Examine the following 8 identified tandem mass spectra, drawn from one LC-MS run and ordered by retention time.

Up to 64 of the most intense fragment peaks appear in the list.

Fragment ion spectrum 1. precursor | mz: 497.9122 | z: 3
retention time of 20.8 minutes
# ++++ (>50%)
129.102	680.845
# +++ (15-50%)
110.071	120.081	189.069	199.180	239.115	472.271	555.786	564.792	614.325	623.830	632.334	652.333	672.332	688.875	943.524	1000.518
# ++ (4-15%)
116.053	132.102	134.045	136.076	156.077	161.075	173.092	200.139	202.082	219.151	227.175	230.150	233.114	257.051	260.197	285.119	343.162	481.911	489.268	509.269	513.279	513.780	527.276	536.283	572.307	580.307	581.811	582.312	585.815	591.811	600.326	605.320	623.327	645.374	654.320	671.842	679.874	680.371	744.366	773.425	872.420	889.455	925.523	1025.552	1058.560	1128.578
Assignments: y1+ (134.045), a2+ (161.075), b2+ (189.069), internal GGS (202.082), y2+ (233.114), y3-H2O+ (343.162), y8++ (472.271), y4+ (489.268), y10++ (580.307), y12++ (652.333), y13-H2O++ (671.842), y13-NH3++ (672.332), y13++ (680.845), y6+ (773.425), y8-H2O+ (925.523), y8+ (943.524), y9+ (1058.560)
Leading candidate: MGGSTDGLRQKQVD (prob. 0.99)

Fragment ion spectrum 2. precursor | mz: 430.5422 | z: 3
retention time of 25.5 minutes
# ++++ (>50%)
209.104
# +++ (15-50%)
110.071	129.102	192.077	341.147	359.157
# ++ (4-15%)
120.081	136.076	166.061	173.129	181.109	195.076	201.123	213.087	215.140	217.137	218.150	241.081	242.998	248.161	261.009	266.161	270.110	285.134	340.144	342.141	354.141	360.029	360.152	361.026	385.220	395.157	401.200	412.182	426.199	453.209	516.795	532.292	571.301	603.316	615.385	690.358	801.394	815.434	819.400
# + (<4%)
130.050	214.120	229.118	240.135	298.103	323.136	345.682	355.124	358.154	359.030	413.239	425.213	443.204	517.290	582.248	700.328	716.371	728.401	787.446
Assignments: H immonium (110.071), F immonium (120.081), internal GGV (214.120), b2-NH3+ (241.081), y2+ (248.161), b3-NH3+ (298.103), y6++ (345.682), b4-H2O+ (354.141), b4-NH3+ (355.124), y3+ (385.220), y7-H2O++ (401.200), internal SAFH (443.204), b5-H2O+ (453.209), y4+ (532.292), b6-H2O+ (582.248), y6+ (690.358), y7-H2O+ (801.394), y7+ (819.400)
Leading candidate: QEGGVESAFHKT (prob. 0.99)

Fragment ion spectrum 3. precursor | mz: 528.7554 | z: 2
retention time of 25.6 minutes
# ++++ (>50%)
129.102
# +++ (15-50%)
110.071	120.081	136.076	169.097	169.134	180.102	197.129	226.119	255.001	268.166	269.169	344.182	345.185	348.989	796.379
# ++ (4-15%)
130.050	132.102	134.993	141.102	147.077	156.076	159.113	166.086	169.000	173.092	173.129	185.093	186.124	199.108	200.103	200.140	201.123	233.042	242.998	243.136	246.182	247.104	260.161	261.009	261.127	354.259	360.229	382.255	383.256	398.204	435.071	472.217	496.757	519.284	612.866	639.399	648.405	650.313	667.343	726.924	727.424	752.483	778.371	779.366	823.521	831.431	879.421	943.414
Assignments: Y immonium (136.076), b2-CH4SO+ (197.129), y2+ (246.182), b2+ (261.127), y3+ (360.229), y8++ (472.217), parent-CH4SO++ (496.757), y6-NH3+ (650.313), y6+ (667.343), y7-H2O+ (778.371), y7-NH3+ (779.366), y7+ (796.379), y8-CH4SO+ (879.421), y8+ (943.414)
Leading candidate: LM(+15.99)EGSYNKV (prob. 0.90)

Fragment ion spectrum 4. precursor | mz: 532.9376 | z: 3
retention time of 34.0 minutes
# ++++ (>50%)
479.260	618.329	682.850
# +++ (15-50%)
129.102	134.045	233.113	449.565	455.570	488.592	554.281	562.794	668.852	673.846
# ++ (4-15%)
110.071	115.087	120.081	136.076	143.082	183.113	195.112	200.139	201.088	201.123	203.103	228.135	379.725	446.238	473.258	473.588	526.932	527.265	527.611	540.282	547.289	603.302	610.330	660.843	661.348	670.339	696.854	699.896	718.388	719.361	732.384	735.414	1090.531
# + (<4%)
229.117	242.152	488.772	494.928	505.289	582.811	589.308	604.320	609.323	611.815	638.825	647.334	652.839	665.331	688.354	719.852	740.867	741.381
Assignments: a2+ (115.087), F immonium (120.081), y1+ (134.045), b2+ (143.082), internal EV-CO (201.123), internal EV (229.117), y2+ (233.113), b3+ (242.152), b7++ (379.725), parent-H2O+++ (526.932), parent-NH3+++ (527.265), b10++ (554.281), b11-H2O++ (609.323), b11++ (618.329), b12-H2O++ (673.846), b12++ (682.850), b13++ (732.384), b10-NH3+ (1090.531)
Leading candidate: AAVFRGRMSMKEVD (prob. 0.99)

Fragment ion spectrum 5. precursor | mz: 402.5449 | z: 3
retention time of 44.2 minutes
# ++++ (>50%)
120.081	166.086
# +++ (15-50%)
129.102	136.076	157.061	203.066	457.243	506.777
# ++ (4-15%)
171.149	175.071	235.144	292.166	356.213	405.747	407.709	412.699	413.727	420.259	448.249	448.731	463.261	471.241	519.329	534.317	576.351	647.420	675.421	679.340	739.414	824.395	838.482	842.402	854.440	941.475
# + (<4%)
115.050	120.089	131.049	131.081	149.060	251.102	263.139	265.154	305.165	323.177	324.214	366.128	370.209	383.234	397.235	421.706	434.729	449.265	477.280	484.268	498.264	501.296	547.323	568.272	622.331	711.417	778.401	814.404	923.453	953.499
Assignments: F immonium (120.081), Y immonium (136.076), y1+ (166.086), a2+ (175.071), b2+ (203.066), internal YV-CO (235.144), internal YV (263.139), y2+ (265.154), internal YK (292.166), b3+ (366.128), b7-H2O++ (412.699), b7++ (421.706), b8++ (471.241), internal YKGK (477.280), b6+ (679.340), a7+ (814.404), b7-H2O+ (824.395), b7+ (842.402), b8-H2O+ (923.453), b8+ (941.475)
Leading candidate: SDYKGKYVVF (prob. 0.99)

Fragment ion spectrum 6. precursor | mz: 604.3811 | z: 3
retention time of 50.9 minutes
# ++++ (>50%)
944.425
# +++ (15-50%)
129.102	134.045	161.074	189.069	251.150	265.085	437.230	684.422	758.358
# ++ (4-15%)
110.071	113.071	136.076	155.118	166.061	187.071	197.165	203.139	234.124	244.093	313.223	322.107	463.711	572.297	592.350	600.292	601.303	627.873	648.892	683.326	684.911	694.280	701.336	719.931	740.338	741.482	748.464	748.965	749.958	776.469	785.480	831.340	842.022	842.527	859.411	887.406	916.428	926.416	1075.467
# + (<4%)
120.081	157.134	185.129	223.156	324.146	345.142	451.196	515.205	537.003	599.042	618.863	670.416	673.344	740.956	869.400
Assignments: F immonium (120.081), y2-H2O+ (185.129), y2+ (203.139), b3+ (313.223), b11-H2O++ (618.863), b11++ (627.873), y13-H2O++ (740.956), b13++ (748.464), b13++ isotope (748.965), y13++ (749.958), y14-H2O++ (776.469), y14++ (785.480), y15++ (842.022), y15++ isotope (842.527)
Leading candidate: KLAPEFAKRNVKLIAL (prob. 0.90)

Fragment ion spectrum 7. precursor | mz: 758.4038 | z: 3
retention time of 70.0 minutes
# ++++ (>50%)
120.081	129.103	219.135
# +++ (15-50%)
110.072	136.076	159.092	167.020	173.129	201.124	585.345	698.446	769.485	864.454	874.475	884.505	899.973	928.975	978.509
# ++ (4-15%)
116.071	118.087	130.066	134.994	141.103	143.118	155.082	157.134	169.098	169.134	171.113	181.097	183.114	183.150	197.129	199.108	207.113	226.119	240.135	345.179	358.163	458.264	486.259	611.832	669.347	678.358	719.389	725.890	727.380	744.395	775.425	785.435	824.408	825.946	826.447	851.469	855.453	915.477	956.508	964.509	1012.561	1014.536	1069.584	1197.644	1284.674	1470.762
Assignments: y1+ (118.087), a2+ (157.134), W immonium (159.092), y2-H2O+ (201.124), y2+ (219.135), internal EEV (358.163), y8-H2O++ (486.259), b6+ (698.446), b13-NH3++ (727.380), b7+ (769.485), y7-H2O+ (785.435), b15-H2O++ (855.453), b15++ (864.454), b8+ (884.505), b16++ (928.975), b17++ (978.509), b9+ (1012.561), b10+ (1069.584), b11+ (1197.644), b12+ (1284.674), b13+ (1470.762)
Leading candidate: ALRMLLADQGQSWKEEVVTV (prob. 0.99)

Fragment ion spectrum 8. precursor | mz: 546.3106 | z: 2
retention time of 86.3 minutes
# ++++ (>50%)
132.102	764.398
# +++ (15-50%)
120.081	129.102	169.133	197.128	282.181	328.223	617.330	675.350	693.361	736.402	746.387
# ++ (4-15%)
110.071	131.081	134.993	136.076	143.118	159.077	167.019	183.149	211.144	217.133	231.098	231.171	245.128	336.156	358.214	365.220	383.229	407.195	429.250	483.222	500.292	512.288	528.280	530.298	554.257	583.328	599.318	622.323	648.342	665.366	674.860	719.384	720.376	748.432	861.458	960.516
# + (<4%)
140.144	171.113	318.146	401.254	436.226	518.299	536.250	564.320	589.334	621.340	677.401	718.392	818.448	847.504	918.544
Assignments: F immonium (120.081), y1+ (132.102), Y immonium (136.076), internal PV-CO (169.133), internal PL-CO (183.149), internal PV (197.128), internal PL (211.144), a2+ (217.133), y2+ (231.171), b2+ (245.128), internal PLA (282.181), internal ATY-H2O (318.146), y3+ (328.223), internal ATY (336.156), b3+ (358.214), internal PLAT (383.229), a4+ (401.254), internal ATYA (407.195), b4+ (429.250), b5-H2O+ (512.288), b5+ (530.298), internal PLATYA (617.330), a6+ (665.366), b6-H2O+ (675.350), b6+ (693.361), a7+ (736.402), b7-H2O+ (746.387), b7+ (764.398), b8+ (861.458), b9+ (960.516)
Leading candidate: FPLATYAPVI (prob. 0.99)

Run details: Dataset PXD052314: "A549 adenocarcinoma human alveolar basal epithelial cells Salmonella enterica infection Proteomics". Species in the dataset: Escherichia coli and Homo sapiens. The study asks whether proteasome-derived peptides act as antimicrobial defense peptides and how proteasome composition changes during bacterial infection. A549 lung epithelial cells were infected with Salmonella enterica for 1 or 4 hours in triplicate and analysed by whole-cell shotgun proteomics, peptidomics of proteasome-derived peptides (MAPP) and proteasome pull-down proteomics. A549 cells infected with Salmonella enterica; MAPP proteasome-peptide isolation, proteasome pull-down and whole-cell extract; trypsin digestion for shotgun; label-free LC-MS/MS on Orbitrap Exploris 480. Conditions of this sample: strain: A549; material: cells. The spectra come from peptides that were not subjected to protease digestion. Acquisition: HCD on Orbitrap Exploris 480.